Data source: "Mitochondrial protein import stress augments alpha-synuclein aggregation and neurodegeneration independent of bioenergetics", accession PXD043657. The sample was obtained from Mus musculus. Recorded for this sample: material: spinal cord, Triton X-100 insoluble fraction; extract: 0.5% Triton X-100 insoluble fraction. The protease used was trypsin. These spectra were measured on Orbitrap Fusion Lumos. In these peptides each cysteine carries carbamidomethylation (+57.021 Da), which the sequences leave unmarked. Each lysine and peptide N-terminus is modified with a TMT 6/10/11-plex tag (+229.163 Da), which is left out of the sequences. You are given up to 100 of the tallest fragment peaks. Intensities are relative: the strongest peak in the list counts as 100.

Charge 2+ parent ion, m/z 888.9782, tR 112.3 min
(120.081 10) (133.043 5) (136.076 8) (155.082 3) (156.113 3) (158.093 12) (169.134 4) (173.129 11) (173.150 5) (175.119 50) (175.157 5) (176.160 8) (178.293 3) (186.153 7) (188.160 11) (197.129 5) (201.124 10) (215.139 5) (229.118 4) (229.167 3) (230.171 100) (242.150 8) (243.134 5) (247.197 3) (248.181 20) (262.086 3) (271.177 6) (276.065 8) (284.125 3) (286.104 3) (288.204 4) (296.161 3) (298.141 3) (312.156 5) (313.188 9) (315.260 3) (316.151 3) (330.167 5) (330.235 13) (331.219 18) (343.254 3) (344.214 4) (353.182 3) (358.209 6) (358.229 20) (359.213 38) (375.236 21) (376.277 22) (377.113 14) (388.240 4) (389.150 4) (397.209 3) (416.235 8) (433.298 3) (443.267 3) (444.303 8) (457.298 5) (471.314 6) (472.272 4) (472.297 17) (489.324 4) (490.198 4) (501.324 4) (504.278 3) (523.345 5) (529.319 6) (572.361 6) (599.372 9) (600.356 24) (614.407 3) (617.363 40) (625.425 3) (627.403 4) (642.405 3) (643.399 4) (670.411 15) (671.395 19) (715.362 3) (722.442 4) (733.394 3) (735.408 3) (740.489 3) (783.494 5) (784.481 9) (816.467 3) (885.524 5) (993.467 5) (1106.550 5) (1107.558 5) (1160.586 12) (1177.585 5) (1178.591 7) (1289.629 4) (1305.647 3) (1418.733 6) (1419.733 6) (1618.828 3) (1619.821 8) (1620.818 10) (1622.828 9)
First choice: Q(+0.98)LQALTCDLESLR, 0.99
Modified residues: deamidation on Q1; Formula: C72[13C]4H130N19[15N]O26S; Mass error: +7.2 ppm; Matched intensity: 56%; Backbone bonds with an ion: 11 of 12; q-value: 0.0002; From protein: Glial fibrillary acidic protein (Gfap, P03995); Location: 285-297; Protein's organism: Mus musculus
Peak assignments: imm(C(cam)) (133.043), y1-17 (158.093), y1 (175.119), tag ion (230.171), y2-17 (271.177), y2 (288.204), int LES-18 (312.156), int LQA (313.188), int LES (330.167), a1 (331.219), y3-17 (358.209), b1 (359.213), y3 (375.236), int TCD (377.113), int CDL (389.150), a2 (444.303), b2 (472.297), int LTCD (490.198), y4 (504.278), a3 (572.361), b3 (600.356), y5 (617.363), a4 (643.399), b4 (671.395), y6-17 (715.362), b5 (784.481), b6 (885.524), y8 (993.467), y9 (1106.550), y9+i (1107.558), b8 (1160.586), y10 (1177.585), y11 (1305.647), y12 (1418.733), y12+i (1419.733)